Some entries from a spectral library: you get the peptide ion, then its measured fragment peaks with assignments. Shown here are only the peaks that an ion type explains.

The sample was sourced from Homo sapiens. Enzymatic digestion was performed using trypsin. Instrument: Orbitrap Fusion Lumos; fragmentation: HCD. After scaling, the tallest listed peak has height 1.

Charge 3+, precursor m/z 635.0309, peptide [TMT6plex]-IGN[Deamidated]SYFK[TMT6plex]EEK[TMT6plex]
1) {120.081, 0.07} "Imm-F"
2) {136.075, 0.09} "Imm-Y"
3) {230.170, 0.87} "tag ion"
4) {315.260, 0.19} "a1"
5) {343.255, 0.19} "b1"
6) {376.276, 0.29} "y1"
7) {400.277, 0.08} "b2"
8) {505.320, 0.12} "y2"
9) {515.303, 1.00} "b3"
10) {569.845, 0.05} "y5²⁺"
11) {602.339, 0.05} "b4"
12) {629.363, 0.12} "p-NH3³⁺"
13) {694.895, 0.61} "y7²⁺"
14) {752.405, 0.05} "y8²⁺"
15) {752.909, 0.06} "y8²⁺ M+1"
16) {780.922, 0.17} "y9²⁺"
Match probability: 99%

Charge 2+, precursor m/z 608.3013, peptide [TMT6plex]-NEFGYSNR
1) {112.087, 0.07} "Imm-R-NH3"
2) {120.081, 0.07} "Imm-F"
3) {136.076, 0.50} "Imm-Y"
4) {158.092, 0.18} "y1-NH3"
5) {175.119, 0.78} "y1"
6) {230.170, 1.00} "tag ion"
7) {272.136, 0.23} "y2-NH3"
8) {316.215, 0.08} "a1"
9) {344.214, 0.22} "b1"
10) {359.167, 0.12} "y3-NH3"
11) {376.194, 0.09} "y3"
12) {445.262, 0.28} "a2"
13) {473.256, 0.50} "b2"
14) {592.330, 0.11} "a3"
15) {596.276, 0.13} "y5"
16) {599.297, 0.17} "p-H2O²⁺"
17) {599.790, 0.48} "p-NH3²⁺"
18) {620.327, 0.23} "b3"
19) {677.346, 0.85} "b4"
20) {743.347, 0.42} "y6"
21) {812.412, 0.37} "a5"
22) {840.411, 0.38} "b5"
23) {872.385, 0.17} "y7"
24) {909.425, 0.12} "b6-H2O"
25) {927.441, 0.31} "b6"
Match probability: 99%

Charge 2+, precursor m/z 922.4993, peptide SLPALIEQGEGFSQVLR
1) {120.081, 0.46} "Imm-F"
2) {173.128, 0.45} "a2"
3) {175.119, 0.98} "y1"
4) {201.124, 0.33} "b2"
5) {288.204, 0.39} "y2"
6) {351.202, 0.34} "b4-H2O"
7) {369.214, 0.36} "b4"
8) {602.359, 0.29} "y5"
9) {806.454, 0.58} "y7"
10) {992.514, 1.00} "y9"
11) {1103.553, 0.46} "y10-NH3"
12) {1120.580, 0.39} "y10"
13) {1249.621, 0.82} "y11"
Match probability: 99%

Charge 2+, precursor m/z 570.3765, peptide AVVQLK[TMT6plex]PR
1) {143.118, 0.51} "a2"
2) {171.112, 0.24} "b2"
3) {175.119, 0.10} "y1"
4) {230.170, 1.00} "tag ion"
5) {255.145, 0.17} "y2-NH3"
6) {270.182, 0.07} "b3"
7) {272.171, 0.22} "y2"
8) {371.761, 0.06} "y4²⁺"
9) {398.240, 0.08} "b4"
10) {427.275, 0.03} "y5-NH3²⁺"
11) {435.789, 0.13} "y5²⁺"
12) {485.324, 0.60} "y6²⁺"
13) {511.322, 0.04} "b5"
14) {534.858, 0.18} "y7²⁺"
15) {561.865, 0.09} "p-NH3²⁺"
16) {599.405, 0.12} "internal QLK[TMT6plex]"
17) {612.401, 0.13} "y3-NH3"
18) {629.428, 0.14} "y3"
19) {698.475, 0.13} "internal VQLK[TMT6plex]"
20) {725.490, 0.10} "y4-NH3"
21) {742.512, 0.21} "y4"
22) {840.587, 0.05} "a6"
23) {853.545, 0.14} "y5-NH3"
24) {868.579, 0.13} "b6"
25) {870.570, 0.38} "y5"
26) {952.610, 0.09} "y6-NH3"
27) {969.637, 0.48} "y6"
Match probability: 99%